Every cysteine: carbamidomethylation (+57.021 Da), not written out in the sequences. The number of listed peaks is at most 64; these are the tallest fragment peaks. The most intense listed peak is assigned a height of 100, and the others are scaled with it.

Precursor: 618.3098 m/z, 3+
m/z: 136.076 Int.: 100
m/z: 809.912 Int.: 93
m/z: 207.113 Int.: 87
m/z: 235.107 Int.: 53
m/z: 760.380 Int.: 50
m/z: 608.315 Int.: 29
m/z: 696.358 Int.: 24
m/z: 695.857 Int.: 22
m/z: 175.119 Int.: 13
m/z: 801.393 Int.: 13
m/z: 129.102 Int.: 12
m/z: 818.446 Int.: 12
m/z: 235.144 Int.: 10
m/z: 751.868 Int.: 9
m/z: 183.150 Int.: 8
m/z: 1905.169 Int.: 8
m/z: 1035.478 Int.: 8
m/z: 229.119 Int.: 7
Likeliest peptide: AYVETDRAEPINVYGR
Confidence in the match: 90%
Modified residues: none; Theoretical neutral mass: 1851.9115 Da; Mass error: -2.1 ppm; Measured neutral mass: 1851.908 Da; Order not shown by the fragments: A1-Y2, T5-E9, P10-I11, N12-G15
Peak assignments: {"y1+": 175.119, "y5+": 608.315, "y7+": 818.446, "y12++": 695.857, "y13++": 760.380, "y14++": 809.912, "b2+": 235.107, "b9+": 1035.478, "y13-NH3++": 751.868, "y14-NH3++": 801.393, "a2+": 207.113, "internal VE": 229.119, "immonium Y": 136.076, "y12++ isotope": 696.358}

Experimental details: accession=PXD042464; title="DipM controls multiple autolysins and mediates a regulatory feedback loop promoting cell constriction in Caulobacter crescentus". Organism: Caulobacter vibrioides. The sample: strain: NA1000 derivative; material: cells; extract: anti-FLAG co-immunoprecipitation after formaldehyde crosslinking. Digestion of the proteins employed trypsin. Tandem mass spectra were obtained on Q Exactive Plus by means of HCD fragmentation.